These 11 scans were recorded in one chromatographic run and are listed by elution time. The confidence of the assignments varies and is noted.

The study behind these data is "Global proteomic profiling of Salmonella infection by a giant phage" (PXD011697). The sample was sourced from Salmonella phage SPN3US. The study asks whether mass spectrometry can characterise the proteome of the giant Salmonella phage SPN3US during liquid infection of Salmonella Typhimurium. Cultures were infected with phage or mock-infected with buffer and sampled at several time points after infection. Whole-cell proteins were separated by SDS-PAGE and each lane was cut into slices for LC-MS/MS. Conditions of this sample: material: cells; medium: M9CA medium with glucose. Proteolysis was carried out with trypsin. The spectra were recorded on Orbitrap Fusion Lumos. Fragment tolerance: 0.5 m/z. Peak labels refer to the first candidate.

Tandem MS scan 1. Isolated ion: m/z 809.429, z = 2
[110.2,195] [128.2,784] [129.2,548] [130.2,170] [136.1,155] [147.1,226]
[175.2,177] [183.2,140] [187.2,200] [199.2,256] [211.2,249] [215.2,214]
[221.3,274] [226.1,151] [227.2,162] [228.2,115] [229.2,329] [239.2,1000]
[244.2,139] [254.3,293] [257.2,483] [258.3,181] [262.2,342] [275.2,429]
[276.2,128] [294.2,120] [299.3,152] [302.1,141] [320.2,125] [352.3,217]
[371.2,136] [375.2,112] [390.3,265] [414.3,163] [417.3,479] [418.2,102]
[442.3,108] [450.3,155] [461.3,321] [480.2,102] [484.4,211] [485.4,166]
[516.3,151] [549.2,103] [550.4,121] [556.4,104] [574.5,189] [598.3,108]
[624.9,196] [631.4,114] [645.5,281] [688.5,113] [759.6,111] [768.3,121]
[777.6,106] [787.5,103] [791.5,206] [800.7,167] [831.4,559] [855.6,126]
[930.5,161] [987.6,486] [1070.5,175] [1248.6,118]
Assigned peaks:
- y(1) +K, 147.1
- y(2) +K, 275.2
- y(3) +D, 390.3
- y(4) +A, 461.3
- y(5) +I, 574.5
- y(6) +A, 645.5
- y(8) +GE, 831.4
- y(9) +V, 930.5
- y(10) +G, 987.6
- y(12) +NM[Oxidation], 1248.6
- y(12)^2+, 624.9
- b(2) +[Acetyl]-IT, 257.2
- b(4) +LN, 484.4
- b(5) +M[Oxidation], 631.4
- b(6) +G, 688.5
- b(7) +V, 787.5
- y(5)-18, 556.4
- b(2)-18, 239.2
- b(3)-18, 352.3
- a(1), 128.2
- a(2), 229.2
- precursor-18^2+, 800.7
Candidates:
- [Acetyl]-ITLNM[Oxidation]GVGEAIADKK | 65%

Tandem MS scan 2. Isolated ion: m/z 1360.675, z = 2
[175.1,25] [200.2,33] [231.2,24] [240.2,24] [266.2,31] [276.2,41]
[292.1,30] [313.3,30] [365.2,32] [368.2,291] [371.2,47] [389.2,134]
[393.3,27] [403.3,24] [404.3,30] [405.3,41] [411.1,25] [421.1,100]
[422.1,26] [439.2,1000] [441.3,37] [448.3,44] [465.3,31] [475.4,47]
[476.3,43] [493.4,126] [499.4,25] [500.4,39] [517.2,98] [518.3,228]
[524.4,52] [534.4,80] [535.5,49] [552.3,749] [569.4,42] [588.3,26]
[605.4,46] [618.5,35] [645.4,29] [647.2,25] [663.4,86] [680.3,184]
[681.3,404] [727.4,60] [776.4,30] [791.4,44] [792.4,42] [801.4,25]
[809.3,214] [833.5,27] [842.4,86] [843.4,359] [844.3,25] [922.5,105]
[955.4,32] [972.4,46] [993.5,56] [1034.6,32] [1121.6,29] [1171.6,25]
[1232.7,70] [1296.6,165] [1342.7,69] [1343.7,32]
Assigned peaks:
- y(3) +EIK, 389.2
- y(4) +Q, 517.2
- y(5) +A, 588.3
- y(7) +ST, 776.4
- y(8) +G, 833.5
- y(11) +GGS, 1034.6
- y(12) +H, 1171.6
- y(24)^2+, 1296.6
- b(2) +KH, 266.2
- b(4) +NL, 493.4
- b(6) +PH, 727.4
- b(7) +N[Deamidated], 842.4
- y(3)-18, 371.2
- y(4)-18, 499.4
- a(4), 465.3
Candidates:
- KHNLPHN[Deamidated]SLNFVFHGGSGSTAQEIK | 80%

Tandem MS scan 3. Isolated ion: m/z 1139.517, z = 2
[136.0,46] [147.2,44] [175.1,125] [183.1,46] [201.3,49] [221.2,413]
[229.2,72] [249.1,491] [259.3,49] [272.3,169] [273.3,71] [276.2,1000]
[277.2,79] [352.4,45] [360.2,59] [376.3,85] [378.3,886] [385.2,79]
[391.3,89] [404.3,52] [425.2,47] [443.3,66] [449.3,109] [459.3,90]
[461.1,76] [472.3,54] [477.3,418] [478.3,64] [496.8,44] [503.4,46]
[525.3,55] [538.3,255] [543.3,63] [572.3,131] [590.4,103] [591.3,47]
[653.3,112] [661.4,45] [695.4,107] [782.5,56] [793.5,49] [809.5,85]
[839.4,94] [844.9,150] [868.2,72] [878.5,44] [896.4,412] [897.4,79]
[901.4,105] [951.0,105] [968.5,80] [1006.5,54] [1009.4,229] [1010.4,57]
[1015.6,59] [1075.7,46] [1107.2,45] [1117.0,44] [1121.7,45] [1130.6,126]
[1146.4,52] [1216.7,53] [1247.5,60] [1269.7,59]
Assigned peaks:
- y(1) +R, 175.1
- y(2) +T, 276.2
- y(3) +D, 391.3
- y(4) +F, 538.3
- y(5) +D, 653.3
- y(7) +GE, 839.4
- y(8) +G, 896.4
- y(9) +L, 1009.4
- y(11) +TH, 1247.5
- y(15)^2+, 809.5
- y(16)^2+ +A, 844.9
- y(17)^2+ +L, 901.4
- y(18)^2+ +V, 951.0
- y(19)^2+ +E, 1015.6
- b(2) +TF, 249.1
- b(3) +E, 378.3
- b(4) +V, 477.3
- b(5) +L, 590.4
- b(6) +A, 661.4
- b(12), 1269.7
- y(2)-17, 259.3
- y(8)-18, 878.5
- b(3)-18, 360.2
- b(4)-18, 459.3
- b(5)-18, 572.3
- a(2), 221.2
- a(4), 449.3
- precursor-18^2+, 1130.6
- b(4) isotope, 478.3
- b(5) isotope, 591.3
- y(8) isotope, 897.4
- y(9) isotope, 1010.4
Candidates:
- TFEVLATN[Ammonia-loss]GDTHLGGEDFDTR | 70%

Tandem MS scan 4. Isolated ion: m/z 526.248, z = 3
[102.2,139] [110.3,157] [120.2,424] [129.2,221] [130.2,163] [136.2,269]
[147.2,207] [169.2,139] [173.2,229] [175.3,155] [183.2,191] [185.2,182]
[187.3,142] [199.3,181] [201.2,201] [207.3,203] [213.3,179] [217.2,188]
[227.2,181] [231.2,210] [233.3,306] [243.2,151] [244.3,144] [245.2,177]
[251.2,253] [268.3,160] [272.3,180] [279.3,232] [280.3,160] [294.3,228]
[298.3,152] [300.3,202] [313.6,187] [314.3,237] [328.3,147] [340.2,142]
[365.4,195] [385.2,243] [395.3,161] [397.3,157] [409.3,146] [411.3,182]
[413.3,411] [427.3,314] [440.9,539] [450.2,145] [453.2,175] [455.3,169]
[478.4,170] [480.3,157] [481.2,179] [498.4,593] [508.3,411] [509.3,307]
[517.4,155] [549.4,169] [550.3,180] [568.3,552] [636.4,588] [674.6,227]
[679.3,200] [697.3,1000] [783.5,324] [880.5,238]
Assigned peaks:
- y(1) +K, 147.2
- y(2) +F, 294.3
- y(3) +A, 365.4
- y(3)^2+, 183.2
- y(4) +L, 478.4
- y(5) +A, 549.4
- y(6) +S, 636.4
- y(7) +F, 783.5
- y(8) +P, 880.5
- y(8)^2+, 440.9
- b(2) +[Acetyl]-HA, 251.2
- b(4) +SD, 453.2
- b(4)^2+, 227.2
- b(5) +D, 568.3
- b(6) +E, 697.3
- b(10)^2+, 550.3
- y(1)-18, 129.2
- imm F, 120.2
Candidates:
- [Acetyl]-HASDDEPFSALAFK | 80%

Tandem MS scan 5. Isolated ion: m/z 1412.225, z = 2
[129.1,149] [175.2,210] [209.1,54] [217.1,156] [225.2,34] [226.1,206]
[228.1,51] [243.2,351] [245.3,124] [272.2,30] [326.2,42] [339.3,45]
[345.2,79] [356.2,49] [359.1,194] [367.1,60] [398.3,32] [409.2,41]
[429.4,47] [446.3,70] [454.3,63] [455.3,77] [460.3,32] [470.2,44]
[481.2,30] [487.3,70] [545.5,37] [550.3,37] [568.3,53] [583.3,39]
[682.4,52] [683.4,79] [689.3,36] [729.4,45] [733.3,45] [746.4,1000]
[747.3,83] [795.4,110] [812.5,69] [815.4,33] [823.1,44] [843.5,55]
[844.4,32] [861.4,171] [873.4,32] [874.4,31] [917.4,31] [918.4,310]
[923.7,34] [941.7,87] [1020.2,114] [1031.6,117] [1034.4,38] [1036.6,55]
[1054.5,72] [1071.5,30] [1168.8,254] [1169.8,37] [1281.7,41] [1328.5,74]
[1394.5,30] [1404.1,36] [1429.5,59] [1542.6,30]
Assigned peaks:
- y(1) +R, 175.2
- y(4) +SAI, 446.3
- y(5) +V, 545.5
- y(7) +GS, 689.3
- y(8) +G, 746.4
- y(9) +N[Deamidated], 861.4
- y(10) +G, 918.4
- y(11) +L, 1031.6
- b(2) +ML, 245.3
- b(4) +NK, 487.3
- b(6) +PV, 683.4
- b(7) +E, 812.5
- b(8) +E, 941.7
- b(9) +L, 1054.5
- b(11) +NI, 1281.7
- y(8)-17, 729.4
- y(9)-18, 843.5
- b(2)-17, 228.1
- b(4)-17, 470.2
- b(7)-17, 795.4
- b(9)-18, 1036.6
- a(2), 217.1
- b(3) or y(3), 359.1
- y(8) isotope, 747.3
Candidates:
- MLNKPVEELNIITC[Carbamidomethyl]HLGN[Deamidated]GGSVSAIR | 98%
Modified residues: carbamidomethylation on C14 and deamidation on N18; Elemental formula: C120H203N35O39S2; Residues the ladder does not order: M1-L2, N3-K4, P5-V6, N10-I11, I12-H15, G20-S21, S23-I25

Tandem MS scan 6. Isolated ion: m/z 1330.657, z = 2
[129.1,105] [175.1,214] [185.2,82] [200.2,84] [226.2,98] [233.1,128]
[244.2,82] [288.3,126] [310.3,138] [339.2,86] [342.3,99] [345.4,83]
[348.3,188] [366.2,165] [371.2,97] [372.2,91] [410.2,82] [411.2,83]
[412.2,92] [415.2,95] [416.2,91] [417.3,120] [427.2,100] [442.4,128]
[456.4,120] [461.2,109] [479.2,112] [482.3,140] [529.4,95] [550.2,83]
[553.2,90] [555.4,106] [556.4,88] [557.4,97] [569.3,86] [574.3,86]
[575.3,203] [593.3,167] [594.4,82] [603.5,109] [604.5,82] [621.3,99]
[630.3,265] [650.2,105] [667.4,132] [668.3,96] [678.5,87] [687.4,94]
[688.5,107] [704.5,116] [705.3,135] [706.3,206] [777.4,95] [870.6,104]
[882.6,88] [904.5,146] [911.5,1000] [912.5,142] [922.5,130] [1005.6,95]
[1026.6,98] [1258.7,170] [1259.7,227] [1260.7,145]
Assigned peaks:
- y(1) +R, 175.1
- y(7), 630.3
- y(10) +PAL, 911.5
- y(11) +D, 1026.6
- b(3) +[Acetyl]-AHD, 366.2
- b(4) +I, 479.2
- b(5) +N, 593.3
- b(6) +L, 706.3
- b(8) +TD, 922.5
- b(2)-18, 233.1
- b(4)-18, 461.2
- b(5)-18, 575.3
- b(8)-18, 904.5
- b(11)-18, 1259.7
- b(5) isotope, 594.4
- y(10) isotope, 912.5
Candidates:
- [Acetyl]-AHDINLTDLLEEEVDPALGNGGLGR | 40%

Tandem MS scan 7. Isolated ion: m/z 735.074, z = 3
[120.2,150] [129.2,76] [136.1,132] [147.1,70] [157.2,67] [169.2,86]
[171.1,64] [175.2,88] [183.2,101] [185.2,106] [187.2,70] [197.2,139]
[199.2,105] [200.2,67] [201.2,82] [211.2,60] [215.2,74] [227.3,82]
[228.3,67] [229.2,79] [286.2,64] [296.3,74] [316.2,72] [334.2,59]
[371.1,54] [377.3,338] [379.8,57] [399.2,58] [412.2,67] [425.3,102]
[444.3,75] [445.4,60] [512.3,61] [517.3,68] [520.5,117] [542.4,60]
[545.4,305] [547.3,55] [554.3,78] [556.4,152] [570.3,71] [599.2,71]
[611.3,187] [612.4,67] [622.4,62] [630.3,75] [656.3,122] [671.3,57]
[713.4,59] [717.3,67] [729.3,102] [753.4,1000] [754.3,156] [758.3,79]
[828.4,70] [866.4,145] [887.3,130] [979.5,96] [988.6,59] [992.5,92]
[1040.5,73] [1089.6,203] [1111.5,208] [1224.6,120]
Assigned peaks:
- y(1) +R, 175.2
- y(4) +FGY, 542.4
- y(5) +G, 599.2
- y(6) +G, 656.3
- y(7) +P, 753.4
- y(7)^2+, 377.3
- y(8) +I, 866.4
- y(9) +L, 979.5
- b(3) +GVE, 286.2
- b(4) +I, 399.2
- b(5) +L, 512.3
- b(9), 1040.5
- b(10) +A, 1111.5
- b(10)^2+, 556.4
- b(11) +I, 1224.6
- a(2), 129.2
- precursor-18^3+, 729.3
- imm F, 120.2
- imm Y, 136.1
- y(7) isotope, 754.3
Candidates:
- GVEILK[Carbamidomethyl]DLDAILIPGGFGYR | 65%

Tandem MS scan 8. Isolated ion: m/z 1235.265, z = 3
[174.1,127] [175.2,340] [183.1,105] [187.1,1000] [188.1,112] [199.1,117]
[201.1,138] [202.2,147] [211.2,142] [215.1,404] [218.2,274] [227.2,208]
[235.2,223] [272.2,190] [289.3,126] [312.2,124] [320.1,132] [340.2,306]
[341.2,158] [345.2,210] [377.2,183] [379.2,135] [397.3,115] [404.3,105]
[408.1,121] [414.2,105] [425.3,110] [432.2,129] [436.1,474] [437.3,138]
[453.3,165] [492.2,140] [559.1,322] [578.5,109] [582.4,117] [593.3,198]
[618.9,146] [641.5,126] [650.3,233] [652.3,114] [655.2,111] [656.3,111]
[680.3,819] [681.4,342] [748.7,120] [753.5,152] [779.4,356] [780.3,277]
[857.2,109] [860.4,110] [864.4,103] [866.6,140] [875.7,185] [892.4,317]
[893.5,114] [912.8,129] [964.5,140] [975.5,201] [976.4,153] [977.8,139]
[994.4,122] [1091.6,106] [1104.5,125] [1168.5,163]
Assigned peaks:
- y(1) +R, 175.2
- y(4) +TSE, 492.2
- y(5) +T, 593.3
- y(6) +S, 680.3
- y(7) +V, 779.4
- y(8) +L, 892.4
- y(10) +EM[Oxidation], 1168.5
- b(2) +TL, 215.1
- b(3) +G, 272.2
- b(4) +C[Carbamidomethyl], 432.2
- b(5) +W[Dioxidation], 650.3
- b(7) +PL, 860.4
- a(2), 187.1
- y(6) isotope, 681.4
- y(8) isotope, 893.5
Candidates:
- TLGC[Carbamidomethyl]W[Dioxidation]PLTGAVESHAQTLPEIIEEM[Oxidation]LVSTTSER | 40%

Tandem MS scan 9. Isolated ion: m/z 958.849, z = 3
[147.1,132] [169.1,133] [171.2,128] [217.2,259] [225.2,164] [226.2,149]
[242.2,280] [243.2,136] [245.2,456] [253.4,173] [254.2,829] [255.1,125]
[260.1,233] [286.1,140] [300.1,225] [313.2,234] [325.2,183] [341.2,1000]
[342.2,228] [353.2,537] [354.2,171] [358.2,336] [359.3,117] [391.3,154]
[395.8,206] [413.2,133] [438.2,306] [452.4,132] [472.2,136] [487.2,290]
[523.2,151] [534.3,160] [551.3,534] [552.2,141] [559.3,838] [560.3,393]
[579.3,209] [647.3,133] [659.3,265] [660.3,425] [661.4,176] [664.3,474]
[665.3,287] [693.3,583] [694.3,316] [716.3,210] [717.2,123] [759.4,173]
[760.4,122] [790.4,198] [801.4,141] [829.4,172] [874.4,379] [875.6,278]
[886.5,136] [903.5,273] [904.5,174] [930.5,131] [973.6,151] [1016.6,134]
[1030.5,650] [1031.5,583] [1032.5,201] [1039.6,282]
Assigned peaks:
- y(1) +K, 147.1
- y(2) +L, 260.1
- y(3) +M, 391.3
- y(5) +PA, 559.3
- y(6) +T, 660.3
- y(7) +V, 759.4
- y(8) +D, 874.4
- y(9) +V, 973.6
- y(9)^2+, 487.2
- y(10) +G, 1030.5
- b(2) +[Delta:H(2)C(2)]-LN, 254.2
- b(3) +V, 353.2
- b(5) +PE, 579.3
- b(6) +N, 693.3
- b(7) +P, 790.4
- b(8) +I, 903.5
- b(9) +I, 1016.6
- y(2)-18, 242.2
- b(8)-17, 886.5
- a(3), 325.2
- a(5), 551.3
- b(3) isotope, 354.2
- y(5) isotope, 560.3
- y(6) isotope, 661.4
- b(6) isotope, 694.3
- b(8) isotope, 904.5
Candidates:
- [Delta:H(2)C(2)]-LNVPENPIIPFIEGDGIGVDVTPAMLK | 90%
Modified residues: an acetaldehyde adduct on the N-terminus; Residues the ladder does not order: L1-N2, P4-E5, P10-I17, P23-A24

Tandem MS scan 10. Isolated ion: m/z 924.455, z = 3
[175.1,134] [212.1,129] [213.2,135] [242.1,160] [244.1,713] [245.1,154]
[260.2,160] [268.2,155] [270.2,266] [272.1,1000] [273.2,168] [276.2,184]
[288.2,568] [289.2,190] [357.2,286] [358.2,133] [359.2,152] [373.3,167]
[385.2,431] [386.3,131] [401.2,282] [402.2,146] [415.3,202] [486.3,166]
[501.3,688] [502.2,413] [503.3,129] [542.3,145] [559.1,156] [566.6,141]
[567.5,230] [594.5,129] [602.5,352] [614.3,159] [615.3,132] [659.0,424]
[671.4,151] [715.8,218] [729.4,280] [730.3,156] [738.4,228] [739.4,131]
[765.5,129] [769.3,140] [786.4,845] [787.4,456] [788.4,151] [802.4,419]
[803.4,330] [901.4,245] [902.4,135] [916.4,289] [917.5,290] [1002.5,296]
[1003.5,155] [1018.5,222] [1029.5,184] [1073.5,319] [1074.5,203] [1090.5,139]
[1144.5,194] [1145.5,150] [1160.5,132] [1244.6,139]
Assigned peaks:
- y(1) +R, 175.1
- y(2) +T, 276.2
- y(4) +PQ, 501.3
- y(6) +PM, 729.4
- y(7) +G, 786.4
- y(8) +D, 901.4
- y(9) +T, 1002.5
- y(10) +A, 1073.5
- y(11) +A, 1144.5
- b(2) +[Delta:H(2)C(2)]-NM, 272.1
- b(3) +I, 385.2
- b(4) +T, 486.3
- b(13)^2+, 659.0
- b(14)^2+ +L, 715.8
- a(2), 244.1
- a(3), 357.2
- b(6) or y(5)-18, 614.3
- b(3) isotope, 386.3
- y(6) isotope, 730.3
- y(7) isotope, 787.4
- y(8) isotope, 902.4
- y(9) isotope, 1003.5
- y(10) isotope, 1074.5
- y(11) isotope, 1145.5
Candidates:
- [Delta:H(2)C(2)]-NMITGAAQM[Oxidation]DGAILVVAATDGPMPQTR | 50%
- [Delta:H(2)C(2)]-NM[Oxidation]ITGAAQMDGAILVVAATDGPMPQTR | 40%
Same sequence; the site is what is uncertain.

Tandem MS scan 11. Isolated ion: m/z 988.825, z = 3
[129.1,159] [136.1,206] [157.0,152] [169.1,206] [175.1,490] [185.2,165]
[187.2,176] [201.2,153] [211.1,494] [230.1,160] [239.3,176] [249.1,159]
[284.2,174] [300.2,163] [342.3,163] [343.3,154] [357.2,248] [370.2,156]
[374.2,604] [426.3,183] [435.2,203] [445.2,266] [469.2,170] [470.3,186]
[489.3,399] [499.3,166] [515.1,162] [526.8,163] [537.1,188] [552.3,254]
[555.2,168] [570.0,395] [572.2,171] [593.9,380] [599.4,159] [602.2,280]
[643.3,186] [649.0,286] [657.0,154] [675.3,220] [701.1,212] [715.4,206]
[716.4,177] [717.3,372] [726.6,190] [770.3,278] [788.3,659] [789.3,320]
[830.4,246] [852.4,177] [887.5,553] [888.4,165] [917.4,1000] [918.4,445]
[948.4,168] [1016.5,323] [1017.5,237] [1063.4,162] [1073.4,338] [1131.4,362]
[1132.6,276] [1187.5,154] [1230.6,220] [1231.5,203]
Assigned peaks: no assignments
Candidates: not identified